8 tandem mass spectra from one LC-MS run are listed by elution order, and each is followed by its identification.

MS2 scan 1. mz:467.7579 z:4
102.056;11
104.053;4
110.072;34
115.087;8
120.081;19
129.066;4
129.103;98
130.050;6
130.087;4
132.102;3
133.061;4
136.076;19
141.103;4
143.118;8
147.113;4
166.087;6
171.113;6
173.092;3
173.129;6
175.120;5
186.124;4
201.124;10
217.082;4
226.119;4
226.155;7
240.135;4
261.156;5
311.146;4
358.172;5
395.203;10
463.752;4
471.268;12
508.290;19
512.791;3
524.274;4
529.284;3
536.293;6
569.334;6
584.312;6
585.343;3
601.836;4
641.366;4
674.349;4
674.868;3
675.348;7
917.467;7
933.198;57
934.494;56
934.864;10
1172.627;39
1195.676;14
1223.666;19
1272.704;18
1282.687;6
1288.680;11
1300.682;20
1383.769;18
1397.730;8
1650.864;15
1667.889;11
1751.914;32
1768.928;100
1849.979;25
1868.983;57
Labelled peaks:
395.203	y3 +YRG
508.290	y4 +L
536.293	y9++
1172.627	y10 +T
1300.682	y11 +Q
1397.730	y12 +P
1667.889	y14 +RN
1768.928	y15 +T
201.124	b2 +VT
471.268	b4 +RN
512.791	b9++
1223.666	b11 +QA
1282.687	y11-H2O
1650.864	y14-NH3
1751.914	y15-NH3
173.129	a2
110.072	imm H
136.076	imm Y
Peptide: VTRNPQTARQAHLYRG
Confidence: fairly high
Molecular formula: C79H130N30O23
Residues the ladder does not order: R3-N4, A8-R9, Q10-A11, Y14-G16

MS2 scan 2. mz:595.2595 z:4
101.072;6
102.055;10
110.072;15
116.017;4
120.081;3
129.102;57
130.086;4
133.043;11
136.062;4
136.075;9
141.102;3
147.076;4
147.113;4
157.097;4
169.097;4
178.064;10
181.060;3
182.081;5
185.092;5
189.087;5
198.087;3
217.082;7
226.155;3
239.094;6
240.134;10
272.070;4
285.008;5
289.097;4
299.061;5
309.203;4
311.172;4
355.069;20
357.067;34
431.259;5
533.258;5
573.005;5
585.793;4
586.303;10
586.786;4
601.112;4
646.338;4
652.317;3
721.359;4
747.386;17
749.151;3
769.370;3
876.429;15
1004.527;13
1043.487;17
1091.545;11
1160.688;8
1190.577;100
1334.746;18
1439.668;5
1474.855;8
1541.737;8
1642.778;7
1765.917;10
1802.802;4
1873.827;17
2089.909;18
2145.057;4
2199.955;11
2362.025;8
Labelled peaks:
182.081	y1 +Y
769.370	y7
652.317	y11++
1541.737	y13 +TH
1642.778	y14 +T
1802.802	y15 +C[Carbamidomethyl]
1873.827	y16 +A
2089.909	y18 +SE
289.097	b2 +C[Carbamidomethyl]Q
2199.955	y19-H2O
272.070	b2-NH3
133.043	a1
101.072	imm Q
102.055	imm E
110.072	imm H
136.075	imm Y
Peptide: C[Carbamidomethyl]QSEAC[Carbamidomethyl]TTHTRYNPSKSSTY
Confidence: fairly high
Molecular formula: C96H148N30O37S2
Residues the ladder does not order: C1-Q2, S3-E4, T8-H9, T10-N13, P14-T19

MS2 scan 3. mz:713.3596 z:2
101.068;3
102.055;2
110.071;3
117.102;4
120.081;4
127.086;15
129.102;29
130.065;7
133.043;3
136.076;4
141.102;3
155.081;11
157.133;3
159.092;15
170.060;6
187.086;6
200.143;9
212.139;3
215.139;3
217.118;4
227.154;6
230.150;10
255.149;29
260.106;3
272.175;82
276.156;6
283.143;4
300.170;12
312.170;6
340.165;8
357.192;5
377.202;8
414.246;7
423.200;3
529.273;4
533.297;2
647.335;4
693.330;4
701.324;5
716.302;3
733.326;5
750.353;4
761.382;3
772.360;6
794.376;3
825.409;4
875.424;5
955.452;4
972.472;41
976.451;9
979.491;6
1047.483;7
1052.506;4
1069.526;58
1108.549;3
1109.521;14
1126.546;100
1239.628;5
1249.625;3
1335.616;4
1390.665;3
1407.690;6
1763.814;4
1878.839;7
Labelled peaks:
276.156	y2 +KE
377.202	y3 +T
533.297	y5 +GV
647.335	y6 +N
761.382	y7 +N
875.424	y8 +N
972.472	y9 +P
1069.526	y10 +P
1126.546	y11 +G
1239.628	y12 +I
300.170	b2 +WI
357.192	b3 +G
955.452	y9-NH3
1052.506	y10-NH3
1108.549	y11-H2O
1109.521	y11-NH3
272.175	a2
127.086	internal GP-CO
155.081	internal GP
212.139	internal TK-H2O
230.150	internal TK
423.200	internal PPNN
102.055	imm E
159.092	imm W
Peptide: WIGPPNNNGVTKE
Confidence: high
Molecular formula: C63H96N18O20
Residues the ladder does not order: G9-V10, K12-E13
Probably mixed in: VC[Carbamidomethyl]DNGSGLC[Carbamidomethyl]KAGFAGDDAPRA [z=3] - b2 260.106, y4 414.246, y5 529.273, y7 701.324, y8 772.360, y10 976.451, y11 1047.483, y13 1335.616, y18 1763.814, y19 1878.839

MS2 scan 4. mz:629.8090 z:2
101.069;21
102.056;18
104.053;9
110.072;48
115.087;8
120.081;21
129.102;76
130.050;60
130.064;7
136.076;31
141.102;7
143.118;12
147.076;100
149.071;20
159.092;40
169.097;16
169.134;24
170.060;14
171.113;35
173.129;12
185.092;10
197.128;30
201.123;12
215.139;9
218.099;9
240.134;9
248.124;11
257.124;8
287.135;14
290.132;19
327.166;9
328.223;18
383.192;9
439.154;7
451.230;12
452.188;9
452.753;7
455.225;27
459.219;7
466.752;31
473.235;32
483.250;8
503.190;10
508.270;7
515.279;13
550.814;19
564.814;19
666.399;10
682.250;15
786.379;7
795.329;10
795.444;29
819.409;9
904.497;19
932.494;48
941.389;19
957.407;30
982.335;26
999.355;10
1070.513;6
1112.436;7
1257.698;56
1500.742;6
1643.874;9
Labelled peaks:
147.076	y1 +Q
248.124	y2 +T
473.235	y5 +PAG
171.113	b2 +VA
786.379	b8
130.050	y1-NH3
287.135	y3-H2O
455.225	y5-H2O
957.407	y10-H2O
143.118	a2
240.134	internal APA
327.166	internal PAGT
503.190	internal PSSC[Carbamidomethyl]A
Peptide: VALPSSC[Carbamidomethyl]APAGTQ
Confidence: fairly high
Molecular formula: C52H87N15O19S
Residues the ladder does not order: V1-A2, L3-A8, P9-G11

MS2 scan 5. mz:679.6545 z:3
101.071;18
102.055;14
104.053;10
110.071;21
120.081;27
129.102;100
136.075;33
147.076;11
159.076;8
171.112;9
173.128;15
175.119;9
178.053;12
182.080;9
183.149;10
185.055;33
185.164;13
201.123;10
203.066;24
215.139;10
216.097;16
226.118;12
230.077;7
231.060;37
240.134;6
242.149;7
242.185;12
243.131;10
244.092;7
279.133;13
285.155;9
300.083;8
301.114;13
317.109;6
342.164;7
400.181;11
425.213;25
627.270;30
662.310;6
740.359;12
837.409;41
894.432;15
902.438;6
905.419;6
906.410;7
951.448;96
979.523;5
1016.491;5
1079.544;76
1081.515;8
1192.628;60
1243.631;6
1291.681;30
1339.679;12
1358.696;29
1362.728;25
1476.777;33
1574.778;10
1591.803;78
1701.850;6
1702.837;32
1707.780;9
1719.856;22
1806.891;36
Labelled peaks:
175.119	y1 +R
425.213	y3 +SY
627.270	y5 +SD
740.359	y6 +L
837.409	y7 +P
894.432	y8 +G
951.448	y9 +G
1079.544	y10 +K
1192.628	y11 +L
1362.728	y13 +AV
1476.777	y14 +N
1591.803	y15 +D
1719.856	y16 +Q
1806.891	y17 +S
231.060	b2 +DD
1574.778	y15-NH3
1701.850	y16-H2O
1702.837	y16-NH3
300.083	b3-H2O
203.066	a2
171.112	internal AV
173.128	internal LS-CO
201.123	internal LS
216.097	internal SQ
230.077	internal DN
242.185	internal LK
244.092	internal QD
285.155	internal NAV
301.114	internal DNA
400.181	internal DNAV
101.071	imm Q
136.075	imm Y
Peptide: DDSQDNAVLKGGPLSDSYR
Confidence: high
Molecular formula: C84H133N25O34
Residues the ladder does not order: A7-V8, S15-D16, S17-Y18

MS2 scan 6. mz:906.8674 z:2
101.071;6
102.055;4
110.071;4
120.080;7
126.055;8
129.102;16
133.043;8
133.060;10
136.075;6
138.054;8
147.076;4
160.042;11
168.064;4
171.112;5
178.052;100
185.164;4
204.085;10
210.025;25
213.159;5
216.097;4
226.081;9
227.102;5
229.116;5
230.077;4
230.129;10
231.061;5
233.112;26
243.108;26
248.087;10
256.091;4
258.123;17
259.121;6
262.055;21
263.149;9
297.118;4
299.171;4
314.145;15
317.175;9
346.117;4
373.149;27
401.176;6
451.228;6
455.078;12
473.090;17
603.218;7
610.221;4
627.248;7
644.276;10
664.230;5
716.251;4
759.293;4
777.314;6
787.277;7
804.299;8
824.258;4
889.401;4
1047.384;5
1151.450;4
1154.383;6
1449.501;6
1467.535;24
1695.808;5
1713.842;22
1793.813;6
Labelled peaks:
233.112	y2 +VD
243.108	b2 +NQ
314.145	b3 +A
401.176	b4 +S
644.276	b6 +GW
804.299	b7 +C[Carbamidomethyl]
1467.535	b14
1151.450	y11-H2O
226.081	b2-NH3
297.118	b3-NH3
627.248	b6-NH3
787.277	b7-NH3
1047.384	b10-H2O
216.097	internal ASG
299.171	internal QGI
346.117	internal GC[Carbamidomethyl]Q
101.071	imm Q
133.043	imm C(cam)
Peptide: NQASGWC[Carbamidomethyl]SSSGC[Carbamidomethyl]QGIVD
Confidence: fairly high
Molecular formula: C71H109N23O29S2
Residues the ladder does not order: N1-Q2, G5-W6, S8-G14, V16-D17

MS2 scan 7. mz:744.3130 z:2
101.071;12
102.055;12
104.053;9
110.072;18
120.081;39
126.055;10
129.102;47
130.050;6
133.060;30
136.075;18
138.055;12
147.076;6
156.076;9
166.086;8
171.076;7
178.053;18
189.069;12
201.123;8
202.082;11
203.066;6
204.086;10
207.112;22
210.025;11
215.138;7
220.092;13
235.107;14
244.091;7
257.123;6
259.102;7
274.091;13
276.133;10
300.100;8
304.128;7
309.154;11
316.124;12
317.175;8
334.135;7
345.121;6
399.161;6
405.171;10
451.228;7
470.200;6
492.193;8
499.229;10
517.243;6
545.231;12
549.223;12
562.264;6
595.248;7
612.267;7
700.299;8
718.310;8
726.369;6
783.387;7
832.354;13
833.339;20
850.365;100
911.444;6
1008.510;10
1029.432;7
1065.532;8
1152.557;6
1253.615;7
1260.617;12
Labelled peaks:
133.060	y1 +N
220.092	y2 +S
334.135	y4 +GG
405.171	y5 +A
549.223	y7 +GS
850.365	y10 +PGF
189.069	b2 +GM
202.082	y2-H2O
203.066	y2-NH3
259.102	y3-H2O
316.124	y4-H2O
832.354	y10-H2O
833.339	y10-NH3
345.121	b4-H2O
492.193	b5-H2O
517.243	internal PGFGSA
101.071	imm Q
104.053	imm M
120.081	imm F
Peptide: GMSSFQPGFGSAGGSN
Confidence: fairly high
Molecular formula: C62H90N18O23S
Residues the ladder does not order: G1-M2, S3-Q6, P7-F9, G10-S11

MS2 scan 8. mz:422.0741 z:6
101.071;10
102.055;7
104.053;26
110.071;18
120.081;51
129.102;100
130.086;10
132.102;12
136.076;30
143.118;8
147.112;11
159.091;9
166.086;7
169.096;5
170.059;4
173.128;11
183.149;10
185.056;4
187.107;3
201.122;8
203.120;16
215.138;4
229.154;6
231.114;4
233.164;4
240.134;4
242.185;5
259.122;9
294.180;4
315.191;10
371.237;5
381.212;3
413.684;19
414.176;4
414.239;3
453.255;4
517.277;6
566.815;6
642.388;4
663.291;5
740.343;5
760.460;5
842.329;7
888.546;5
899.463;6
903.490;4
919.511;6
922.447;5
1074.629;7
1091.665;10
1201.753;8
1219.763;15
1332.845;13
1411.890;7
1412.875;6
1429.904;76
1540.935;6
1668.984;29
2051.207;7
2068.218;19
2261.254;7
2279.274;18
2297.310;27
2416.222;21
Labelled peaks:
147.112	y1 +K
294.180	y2 +F
381.212	y3 +S
1091.665	y9
1219.763	y10 +K
1332.845	y11 +L
1429.904	y12 +P
2068.218	y17
2297.310	y19 +DN
231.114	b2 +MV
129.102	y1-H2O
130.086	y1-NH3
1074.629	y9-NH3
1201.753	y10-H2O
1411.890	y12-H2O
1412.875	y12-NH3
1540.935	y13-NH3
2051.207	y17-NH3
2279.274	y19-H2O
203.120	a2
169.096	internal PA
242.185	internal LK
453.255	internal RPAQ
101.071	imm Q
104.053	imm M
120.081	imm F
159.091	imm W
Peptide: MVDNWRPAQPLKNRKIKASFK
Confidence: fairly high
Molecular formula: C114H187N35O28S
Residues the ladder does not order: M1-V2, D3-N4, W5-Q9, N13-A18

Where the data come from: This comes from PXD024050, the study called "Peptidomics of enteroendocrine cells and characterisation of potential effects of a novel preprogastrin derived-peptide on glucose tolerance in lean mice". The biological source of the sample is Mus musculus. Digestion enzyme: none used. Acquired on Q Exactive.